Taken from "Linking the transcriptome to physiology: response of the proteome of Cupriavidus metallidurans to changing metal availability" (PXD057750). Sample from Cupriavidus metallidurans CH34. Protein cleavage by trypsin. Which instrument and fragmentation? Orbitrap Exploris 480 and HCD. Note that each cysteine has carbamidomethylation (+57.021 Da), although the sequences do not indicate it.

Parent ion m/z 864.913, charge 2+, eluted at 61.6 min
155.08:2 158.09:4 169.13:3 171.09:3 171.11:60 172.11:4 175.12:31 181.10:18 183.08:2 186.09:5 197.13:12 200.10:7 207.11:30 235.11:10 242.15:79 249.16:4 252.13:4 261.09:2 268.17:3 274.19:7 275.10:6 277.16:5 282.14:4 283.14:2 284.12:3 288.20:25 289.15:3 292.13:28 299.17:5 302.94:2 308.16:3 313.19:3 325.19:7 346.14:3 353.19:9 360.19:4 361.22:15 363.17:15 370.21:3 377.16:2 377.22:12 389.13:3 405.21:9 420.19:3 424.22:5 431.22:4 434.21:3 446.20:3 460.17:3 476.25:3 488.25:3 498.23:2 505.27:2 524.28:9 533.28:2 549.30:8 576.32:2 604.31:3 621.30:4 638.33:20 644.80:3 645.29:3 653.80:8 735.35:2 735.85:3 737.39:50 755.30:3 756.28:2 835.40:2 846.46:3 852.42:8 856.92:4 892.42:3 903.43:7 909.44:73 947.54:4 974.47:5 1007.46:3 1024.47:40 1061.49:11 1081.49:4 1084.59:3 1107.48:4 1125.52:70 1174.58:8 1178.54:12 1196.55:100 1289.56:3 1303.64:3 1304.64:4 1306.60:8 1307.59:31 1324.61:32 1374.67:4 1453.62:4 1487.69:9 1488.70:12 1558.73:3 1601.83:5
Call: GLAYQATDGDVNYSVR (prob. 99%)
Mods: none | Elemental formula: C74H113N21O27 | Monoisotopic mass: 1727.8115 Da | Backbone bonds with an ion: 14 of 15 | Protein: Cysteine--tRNA ligase (cysS, Q1LPF5) | Location: 163-178 | Taxon: Cupriavidus metallidurans | Residues whose order the peaks leave open: G1-L2
Peak identities:
175.12 y1
274.19 y2
361.22 y3
524.28 y4
638.33 y5
737.39 y6
852.42 y7
909.44 y8
1024.47 y9
1125.52 y10
1196.55 y11
1324.61 y12
1487.69 y13
171.11 b2
242.15 b3
405.21 b4
533.28 b5
604.31 b6
158.09 y1-NH3
621.30 y5-NH3
835.40 y7-NH3
892.42 y8-NH3
1178.54 y11-H2O
1306.60 y12-H2O
1307.59 y12-NH3
653.80 y12-H2O²⁺
377.22 a4
172.11 QA-CO internal
200.10 QA internal
207.11 AY-CO internal
235.11 AY internal
292.13 YQ internal
363.17 AYQ internal
389.13 TDGD internal
476.25 LAYQ internal
1488.70 y13 iso1
Probable co-eluting peptide: KLNAELSAGMQSPDIR, charge 2, m/z 865.45; its peaks: y2 288.20, y8 903.43, y9 974.47, y11 1174.58, y12 1303.64, y13 1374.67